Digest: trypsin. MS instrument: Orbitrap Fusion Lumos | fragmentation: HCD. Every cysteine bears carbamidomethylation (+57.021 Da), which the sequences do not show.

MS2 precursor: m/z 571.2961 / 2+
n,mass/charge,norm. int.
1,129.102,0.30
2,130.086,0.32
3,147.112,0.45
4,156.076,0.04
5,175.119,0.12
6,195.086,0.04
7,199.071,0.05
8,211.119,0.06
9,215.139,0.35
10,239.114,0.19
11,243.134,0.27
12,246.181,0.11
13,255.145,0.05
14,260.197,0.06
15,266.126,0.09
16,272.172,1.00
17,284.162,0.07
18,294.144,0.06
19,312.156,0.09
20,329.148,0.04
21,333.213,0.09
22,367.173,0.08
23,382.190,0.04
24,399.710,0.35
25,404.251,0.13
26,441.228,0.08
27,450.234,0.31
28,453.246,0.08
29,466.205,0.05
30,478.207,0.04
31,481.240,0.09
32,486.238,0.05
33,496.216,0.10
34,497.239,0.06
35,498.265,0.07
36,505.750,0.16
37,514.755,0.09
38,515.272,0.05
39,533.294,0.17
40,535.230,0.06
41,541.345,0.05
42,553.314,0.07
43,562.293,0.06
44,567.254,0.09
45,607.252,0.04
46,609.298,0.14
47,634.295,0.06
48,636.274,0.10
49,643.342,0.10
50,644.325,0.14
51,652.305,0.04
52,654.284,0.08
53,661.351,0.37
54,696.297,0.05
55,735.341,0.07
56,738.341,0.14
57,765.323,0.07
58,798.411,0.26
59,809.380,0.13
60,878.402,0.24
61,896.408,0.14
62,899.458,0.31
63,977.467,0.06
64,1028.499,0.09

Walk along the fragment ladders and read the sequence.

Given a precursor m/z of 571.2961 and a charge of 2+, the neutral mass equals 1140.578 Da.

Series: y; read from: C-terminus; start: water plus a proton (19.018):
y1 147.112: +128.094 = K
y2 246.181: +99.069 = V
y3 333.213: +87.032 = S
y4 404.251: +71.038 = A
y5 533.294: +129.043 = E
y6 661.351: +128.057 = Q
y7 798.411: +137.060 = H
y8 899.458: +101.047 = T
y9 1028.499: +129.041 = E
Last y ion to whole peptide (MH+): 113.09 = L/I

With a proton (1.007) as the starting point, the b ladder from the N-terminus reads:
b2 243.134: +242.127 = possibly E + L/I, or K + N (order not shown)
b4 481.240: +238.106 = possibly H + T (order not shown)
b5 609.298: +128.058 = Q
b6 738.341: +129.043 = E
b7 809.380: +71.039 = A
b8 896.408: +87.028 = S
Subtracting water and the last b ion from MH+: 227.17 = possibly K + V (order not shown)

LETHQEASVK, calculated mass 1140.578 Da, is the peptide that was matched. The steps do not tell L from I, so the letters chosen there are not shown by the ladders.

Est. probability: 0.99
Peak assignments: 147.11 is y1, 661.35 is y6, 399.71 is y7^2, 215.14 is a2, 130.09 is y1-17, 450.23 is y8^2, 899.46 is y8, 129.10 is y1-18, 243.13 is b2, 798.41 is y7, 878.40 is b8-18, 239.11 is internal-TH, 533.29 is y5, 505.75 is y9-18^2, 644.33 is y6-17, 738.34 is b6, 896.41 is b8, 609.30 is b5, 809.38 is b7, 404.25 is y4, 246.18 is y2, 496.22 is internal-ETHQ, 643.34 is y6-18, 333.21 is y3, 514.76 is y9^2, 1028.50 is y9, 481.24 is b4, 266.13 is internal-HQ, 367.17 is internal-THQ, 441.23 is y8-18^2, 453.25 is a4, 562.29 is p-18^2, 977.47 is b9-18, 211.12 is internal-TH-28, 466.21 is internal-HQEA, 329.15 is internal-QEA